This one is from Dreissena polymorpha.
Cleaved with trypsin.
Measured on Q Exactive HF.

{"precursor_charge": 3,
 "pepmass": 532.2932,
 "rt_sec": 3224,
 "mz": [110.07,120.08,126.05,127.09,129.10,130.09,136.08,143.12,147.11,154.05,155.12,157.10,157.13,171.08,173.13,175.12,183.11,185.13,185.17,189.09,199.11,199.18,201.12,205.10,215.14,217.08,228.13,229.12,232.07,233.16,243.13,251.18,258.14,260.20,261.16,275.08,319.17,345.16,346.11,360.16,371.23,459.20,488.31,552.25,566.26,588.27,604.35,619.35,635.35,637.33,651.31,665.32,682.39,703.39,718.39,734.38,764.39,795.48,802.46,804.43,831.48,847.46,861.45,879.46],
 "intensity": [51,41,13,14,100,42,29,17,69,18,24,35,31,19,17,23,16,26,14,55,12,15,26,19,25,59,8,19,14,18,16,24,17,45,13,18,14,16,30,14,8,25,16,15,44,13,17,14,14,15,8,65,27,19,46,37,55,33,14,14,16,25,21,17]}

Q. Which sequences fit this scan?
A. LADHEVVINC[Carbamidomethyl]AILK, confident

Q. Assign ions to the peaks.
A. [(147.11, "y1"), (260.20, "y2"), (604.35, "y5"), (718.39, "y6"), (831.48, "y7"), (185.13, "b2"), (566.26, "b5"), (665.32, "b6"), (764.39, "b7"), (129.10, "y1-H2O"), (130.09, "y1-NH3"), (157.13, "a2"), (637.33, "a6"), (345.16, "int. C[Carbamidomethyl]AI"), (459.20, "int. INC[Carbamidomethyl]A"), (110.07, "immonium H")]